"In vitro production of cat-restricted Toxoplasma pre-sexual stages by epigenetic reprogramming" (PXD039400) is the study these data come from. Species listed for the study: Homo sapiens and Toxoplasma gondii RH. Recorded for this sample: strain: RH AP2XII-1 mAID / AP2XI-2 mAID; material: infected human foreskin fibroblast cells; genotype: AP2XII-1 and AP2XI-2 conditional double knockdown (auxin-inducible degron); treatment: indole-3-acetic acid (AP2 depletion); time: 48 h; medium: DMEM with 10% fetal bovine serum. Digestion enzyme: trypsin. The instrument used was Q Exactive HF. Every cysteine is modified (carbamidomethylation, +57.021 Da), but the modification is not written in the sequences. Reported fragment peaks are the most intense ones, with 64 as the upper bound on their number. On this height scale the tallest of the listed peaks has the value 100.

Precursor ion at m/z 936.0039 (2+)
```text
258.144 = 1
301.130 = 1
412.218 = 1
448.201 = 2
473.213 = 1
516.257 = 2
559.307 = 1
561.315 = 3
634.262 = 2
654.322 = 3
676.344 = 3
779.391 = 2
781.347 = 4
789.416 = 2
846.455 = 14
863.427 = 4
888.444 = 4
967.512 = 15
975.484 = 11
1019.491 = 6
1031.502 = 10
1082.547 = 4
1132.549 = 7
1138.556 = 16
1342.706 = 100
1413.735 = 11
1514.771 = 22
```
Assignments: 888.444: y8; 1019.491: y9 +M; 1132.549: y10 +L; 1342.706: y12 +PL; 1413.735: y13 +A; 1514.771: y14 +T; 258.144: b3 +SGL
Sequence: SGLVTAPLLMAALEEEAR 0.90
Calculated mass: 1869.9870 Da; Mass error: +3.3 ppm; Intensity explained: 59%; Precursor neutral mass: 1869.993 Da; Order not shown by the fragments: S1-L3, P7-L8, A11-R18